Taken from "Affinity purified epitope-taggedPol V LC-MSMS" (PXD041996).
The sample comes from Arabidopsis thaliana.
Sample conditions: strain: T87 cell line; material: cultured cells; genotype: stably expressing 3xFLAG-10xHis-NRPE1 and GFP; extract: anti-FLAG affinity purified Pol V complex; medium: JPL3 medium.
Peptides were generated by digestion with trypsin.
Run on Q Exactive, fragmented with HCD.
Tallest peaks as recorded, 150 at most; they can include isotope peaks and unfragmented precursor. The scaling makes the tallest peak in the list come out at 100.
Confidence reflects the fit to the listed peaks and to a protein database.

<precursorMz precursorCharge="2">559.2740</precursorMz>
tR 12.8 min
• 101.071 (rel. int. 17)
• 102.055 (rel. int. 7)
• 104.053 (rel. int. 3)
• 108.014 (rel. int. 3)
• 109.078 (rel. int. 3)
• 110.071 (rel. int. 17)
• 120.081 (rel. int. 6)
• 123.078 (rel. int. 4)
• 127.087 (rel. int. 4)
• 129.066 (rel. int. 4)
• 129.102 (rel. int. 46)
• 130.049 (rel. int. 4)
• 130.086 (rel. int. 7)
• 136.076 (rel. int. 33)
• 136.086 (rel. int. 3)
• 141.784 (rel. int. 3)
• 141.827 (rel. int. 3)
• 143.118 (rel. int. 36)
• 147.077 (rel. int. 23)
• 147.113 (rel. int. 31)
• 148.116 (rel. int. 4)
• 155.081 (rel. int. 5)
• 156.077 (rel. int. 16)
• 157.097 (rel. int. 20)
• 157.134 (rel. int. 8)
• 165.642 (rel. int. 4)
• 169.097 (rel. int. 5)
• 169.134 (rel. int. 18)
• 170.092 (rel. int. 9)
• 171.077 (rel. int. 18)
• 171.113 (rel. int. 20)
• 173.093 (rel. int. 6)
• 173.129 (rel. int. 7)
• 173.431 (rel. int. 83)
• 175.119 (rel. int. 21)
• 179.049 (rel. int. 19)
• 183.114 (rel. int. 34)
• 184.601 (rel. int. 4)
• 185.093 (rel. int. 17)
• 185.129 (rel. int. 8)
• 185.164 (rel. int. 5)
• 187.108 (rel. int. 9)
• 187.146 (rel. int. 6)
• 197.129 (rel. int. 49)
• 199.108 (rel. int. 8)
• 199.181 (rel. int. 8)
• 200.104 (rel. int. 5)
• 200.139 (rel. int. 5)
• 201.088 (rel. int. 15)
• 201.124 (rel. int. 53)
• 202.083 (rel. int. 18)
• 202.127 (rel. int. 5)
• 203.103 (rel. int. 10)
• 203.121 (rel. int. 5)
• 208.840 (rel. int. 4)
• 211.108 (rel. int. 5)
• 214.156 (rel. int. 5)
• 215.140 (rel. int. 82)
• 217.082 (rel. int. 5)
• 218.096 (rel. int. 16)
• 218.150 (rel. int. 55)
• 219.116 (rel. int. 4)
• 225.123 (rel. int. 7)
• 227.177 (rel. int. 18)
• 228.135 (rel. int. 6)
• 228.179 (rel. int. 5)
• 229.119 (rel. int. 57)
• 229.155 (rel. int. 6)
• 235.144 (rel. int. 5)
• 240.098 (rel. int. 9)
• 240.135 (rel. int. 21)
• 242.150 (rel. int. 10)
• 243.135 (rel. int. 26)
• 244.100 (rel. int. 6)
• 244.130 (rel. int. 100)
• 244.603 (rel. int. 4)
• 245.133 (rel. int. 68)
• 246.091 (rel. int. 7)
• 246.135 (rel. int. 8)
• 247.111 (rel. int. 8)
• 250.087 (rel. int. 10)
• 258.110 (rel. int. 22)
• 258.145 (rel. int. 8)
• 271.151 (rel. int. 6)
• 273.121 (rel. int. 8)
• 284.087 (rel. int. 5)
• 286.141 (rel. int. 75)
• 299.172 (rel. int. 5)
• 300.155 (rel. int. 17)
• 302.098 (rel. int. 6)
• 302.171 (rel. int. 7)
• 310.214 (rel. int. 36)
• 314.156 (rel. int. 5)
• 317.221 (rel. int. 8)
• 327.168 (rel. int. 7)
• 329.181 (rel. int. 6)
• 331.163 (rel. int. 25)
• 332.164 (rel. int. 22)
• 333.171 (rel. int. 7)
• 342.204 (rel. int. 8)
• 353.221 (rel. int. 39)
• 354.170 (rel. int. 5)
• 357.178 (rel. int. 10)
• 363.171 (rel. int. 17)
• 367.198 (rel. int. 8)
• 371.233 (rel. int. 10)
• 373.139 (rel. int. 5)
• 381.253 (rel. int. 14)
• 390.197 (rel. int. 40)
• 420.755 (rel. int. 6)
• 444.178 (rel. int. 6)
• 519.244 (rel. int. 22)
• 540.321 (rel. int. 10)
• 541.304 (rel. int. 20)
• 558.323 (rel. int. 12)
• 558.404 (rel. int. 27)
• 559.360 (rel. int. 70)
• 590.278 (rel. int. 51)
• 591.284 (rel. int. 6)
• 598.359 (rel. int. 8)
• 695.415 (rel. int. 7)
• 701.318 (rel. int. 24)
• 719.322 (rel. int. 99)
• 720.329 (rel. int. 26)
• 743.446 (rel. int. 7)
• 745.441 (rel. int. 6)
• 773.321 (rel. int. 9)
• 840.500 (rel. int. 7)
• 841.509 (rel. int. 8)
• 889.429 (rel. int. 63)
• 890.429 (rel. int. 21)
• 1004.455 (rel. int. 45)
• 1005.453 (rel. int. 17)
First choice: LDGIEAEGDAK
Probability correct: 99%
Modifications: none
Chemical formula: C46H76N12O20
Theoretical neutral mass: 1116.5299 Da
Backbone bonds with an ion: 9 of 10
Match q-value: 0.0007
Precursor neutral mass: 1116.533 Da
Residues whose order the peaks leave open: G8-D9
Matched peaks:
m/z 102.055: E immonium
m/z 129.102: y1-H2O
m/z 130.086: y1-NH3
m/z 147.113: y1
m/z 148.116: y1 13C
m/z 200.139: y2-H2O
m/z 201.124: a2
m/z 202.127: a2 13C
m/z 211.108: b2-H2O
m/z 218.150: y2
m/z 229.119: b2
m/z 240.098: internal-AEG-H2O
m/z 258.110: internal-AEG
m/z 258.145: a3
m/z 284.087: internal-EGD-H2O
m/z 286.141: b3
m/z 300.155: internal-GIE
m/z 302.098: internal-EGD
m/z 373.139: internal-AEGD
m/z 390.197: y4
m/z 519.244: y5
m/z 590.278: y6
m/z 591.284: y6 13C
m/z 701.318: y7-H2O
m/z 719.322: y7
m/z 720.329: y7 13C
m/z 889.429: y9
m/z 890.429: y9 13C
m/z 1004.455: y10
m/z 1005.453: y10 13C